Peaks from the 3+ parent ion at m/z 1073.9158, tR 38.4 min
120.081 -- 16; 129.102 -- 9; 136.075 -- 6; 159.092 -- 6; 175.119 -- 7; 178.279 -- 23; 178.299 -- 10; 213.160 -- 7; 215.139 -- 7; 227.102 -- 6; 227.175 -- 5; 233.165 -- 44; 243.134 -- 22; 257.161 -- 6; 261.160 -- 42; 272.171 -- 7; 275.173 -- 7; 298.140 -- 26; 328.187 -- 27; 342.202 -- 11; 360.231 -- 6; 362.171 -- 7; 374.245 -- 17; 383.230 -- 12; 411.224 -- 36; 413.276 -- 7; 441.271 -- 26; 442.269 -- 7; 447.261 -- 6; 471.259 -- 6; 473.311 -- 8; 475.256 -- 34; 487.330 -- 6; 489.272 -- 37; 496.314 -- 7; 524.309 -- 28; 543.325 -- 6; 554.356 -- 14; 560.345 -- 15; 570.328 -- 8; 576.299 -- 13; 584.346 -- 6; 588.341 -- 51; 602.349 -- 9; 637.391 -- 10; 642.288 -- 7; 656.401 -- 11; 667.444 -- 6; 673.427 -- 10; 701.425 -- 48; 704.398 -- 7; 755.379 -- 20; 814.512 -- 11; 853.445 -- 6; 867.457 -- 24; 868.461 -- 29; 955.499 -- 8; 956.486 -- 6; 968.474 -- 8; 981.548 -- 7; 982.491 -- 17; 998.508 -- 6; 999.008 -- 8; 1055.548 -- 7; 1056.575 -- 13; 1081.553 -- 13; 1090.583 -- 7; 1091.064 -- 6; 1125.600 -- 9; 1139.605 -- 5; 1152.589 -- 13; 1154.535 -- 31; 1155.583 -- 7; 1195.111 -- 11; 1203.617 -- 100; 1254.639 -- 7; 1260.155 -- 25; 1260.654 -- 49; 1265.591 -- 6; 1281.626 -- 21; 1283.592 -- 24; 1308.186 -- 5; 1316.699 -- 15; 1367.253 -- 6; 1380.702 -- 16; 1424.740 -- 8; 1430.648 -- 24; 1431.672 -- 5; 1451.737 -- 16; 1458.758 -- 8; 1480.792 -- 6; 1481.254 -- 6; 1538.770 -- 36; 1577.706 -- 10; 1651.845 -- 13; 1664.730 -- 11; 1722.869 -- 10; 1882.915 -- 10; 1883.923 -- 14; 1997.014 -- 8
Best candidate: FILDVLLPEAIIC(cam)AISAVEAVDYKTAEQK 99%
Modified residues: carbamidomethylation on C13
Calculated monoisotopic mass: 3218.7149 Da
Error: +3.3 ppm
Explained intensity: 65%
Assigned peaks: 120.081 [F immonium], 129.102 [y(1)-H2O], 136.075 [Y immonium], 213.160 [internal VL], 227.102 [internal PE], 227.175 [internal IL], 233.165 [a(2)], 257.161 [y(2)-H2O], 261.160 [b(2)], 275.173 [y(2)], 298.140 [internal PEA], 328.187 [internal LDV], 342.202 [internal ILD], 374.245 [b(3)], 411.224 [internal LPEA], 441.271 [internal ILDV], 471.259 [b(4)-H2O], 475.256 [y(4)], 489.272 [b(4)], 524.309 [internal PEAII], 560.345 [a(5)], 570.328 [b(5)-H2O], 576.299 [y(5)], 588.341 [b(5)], 673.427 [a(6)], 701.425 [b(6)], 704.398 [y(6)], 814.512 [b(7)], 853.445 [y(16)-NH3++], 867.457 [y(7)], 982.491 [y(8)], 998.508 [y(18)++], 999.008 [y(18)++ iso1], 1081.553 [y(9)], 1152.589 [y(10)], 1195.111 [y(22)-NH3++], 1203.617 [y(22)++], 1260.155 [y(23)++], 1260.654 [y(23)++ iso1], 1281.626 [y(11)], 1308.186 [y(24)-NH3++], 1316.699 [y(24)++], 1380.702 [y(12)], 1451.737 [y(13)], 1538.770 [y(14)], 1651.845 [y(15)], 1882.915 [y(17)], 1883.923 [y(17) iso1]

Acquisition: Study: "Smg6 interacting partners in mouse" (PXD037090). Taxonomy: Mus musculus. Adult mouse testis lysate in nondenaturing buffer; IP with anti-SMG6, anti-SMG7 or rabbit IgG on Dynabeads Protein G; washed; nanoLC (C18, 30 min gradient) Orbitrap MS with HCD data-dependent acquisition. Recorded for this sample: material: chromatoid body from testis; genotype: control (Smg6 floxed, Ngn3-Cre negative); extract: DDX4 immunoprecipitation (chromatoid body isolation). The proteins had been digested by trypsin. MS instrument: LTQ Orbitrap Elite | fragmentation: HCD.